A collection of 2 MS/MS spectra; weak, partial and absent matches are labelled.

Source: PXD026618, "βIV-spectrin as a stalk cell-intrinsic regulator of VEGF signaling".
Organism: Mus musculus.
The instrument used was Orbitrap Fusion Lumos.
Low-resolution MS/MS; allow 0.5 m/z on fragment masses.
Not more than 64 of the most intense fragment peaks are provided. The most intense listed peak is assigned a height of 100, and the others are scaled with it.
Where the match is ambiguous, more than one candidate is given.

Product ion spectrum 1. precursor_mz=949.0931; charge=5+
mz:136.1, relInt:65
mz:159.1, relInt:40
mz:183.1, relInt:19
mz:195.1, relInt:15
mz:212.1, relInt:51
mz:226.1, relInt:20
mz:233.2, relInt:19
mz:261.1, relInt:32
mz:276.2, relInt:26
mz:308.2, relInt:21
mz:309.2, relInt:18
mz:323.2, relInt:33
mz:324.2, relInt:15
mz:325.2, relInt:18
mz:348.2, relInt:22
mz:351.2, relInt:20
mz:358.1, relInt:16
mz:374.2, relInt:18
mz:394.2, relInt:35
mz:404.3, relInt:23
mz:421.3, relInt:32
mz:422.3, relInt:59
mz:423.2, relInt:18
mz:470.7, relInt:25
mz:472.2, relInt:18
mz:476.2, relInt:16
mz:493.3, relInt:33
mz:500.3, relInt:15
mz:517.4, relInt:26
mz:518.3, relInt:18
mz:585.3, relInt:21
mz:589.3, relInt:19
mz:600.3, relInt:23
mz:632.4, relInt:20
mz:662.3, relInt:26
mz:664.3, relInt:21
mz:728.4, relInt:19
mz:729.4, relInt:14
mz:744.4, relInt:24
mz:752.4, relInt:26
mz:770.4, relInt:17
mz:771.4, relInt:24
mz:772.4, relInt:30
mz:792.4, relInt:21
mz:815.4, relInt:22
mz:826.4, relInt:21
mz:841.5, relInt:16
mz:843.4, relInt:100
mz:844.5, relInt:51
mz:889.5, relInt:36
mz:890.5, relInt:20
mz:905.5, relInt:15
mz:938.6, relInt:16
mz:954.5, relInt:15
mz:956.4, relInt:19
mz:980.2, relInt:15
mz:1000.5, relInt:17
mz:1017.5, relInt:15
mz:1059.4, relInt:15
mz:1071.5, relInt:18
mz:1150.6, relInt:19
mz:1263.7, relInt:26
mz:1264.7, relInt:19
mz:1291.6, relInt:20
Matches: none found

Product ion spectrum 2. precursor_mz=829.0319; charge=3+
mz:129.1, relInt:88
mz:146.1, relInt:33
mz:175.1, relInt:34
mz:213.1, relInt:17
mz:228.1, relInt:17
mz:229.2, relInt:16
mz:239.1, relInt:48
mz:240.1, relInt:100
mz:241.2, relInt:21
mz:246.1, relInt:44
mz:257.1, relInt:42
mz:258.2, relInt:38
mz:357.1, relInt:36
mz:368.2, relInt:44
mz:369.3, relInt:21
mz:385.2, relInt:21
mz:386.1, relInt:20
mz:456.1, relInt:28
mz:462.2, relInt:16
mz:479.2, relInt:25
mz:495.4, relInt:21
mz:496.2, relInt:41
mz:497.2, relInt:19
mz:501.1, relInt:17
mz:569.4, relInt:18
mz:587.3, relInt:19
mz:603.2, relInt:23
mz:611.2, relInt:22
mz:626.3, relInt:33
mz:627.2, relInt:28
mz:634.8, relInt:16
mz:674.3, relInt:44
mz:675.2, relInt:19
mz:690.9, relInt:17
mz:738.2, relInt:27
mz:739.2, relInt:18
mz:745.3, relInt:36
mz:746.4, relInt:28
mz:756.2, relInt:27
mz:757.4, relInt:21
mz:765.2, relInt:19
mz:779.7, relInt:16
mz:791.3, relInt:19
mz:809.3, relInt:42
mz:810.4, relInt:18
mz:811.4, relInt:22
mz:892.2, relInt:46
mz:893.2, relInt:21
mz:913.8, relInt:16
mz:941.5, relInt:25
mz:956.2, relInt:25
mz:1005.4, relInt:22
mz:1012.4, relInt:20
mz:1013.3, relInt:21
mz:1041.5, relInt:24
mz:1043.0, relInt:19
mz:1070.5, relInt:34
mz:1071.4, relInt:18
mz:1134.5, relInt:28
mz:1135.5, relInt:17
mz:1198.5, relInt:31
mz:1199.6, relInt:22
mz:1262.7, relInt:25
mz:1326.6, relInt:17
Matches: no confident match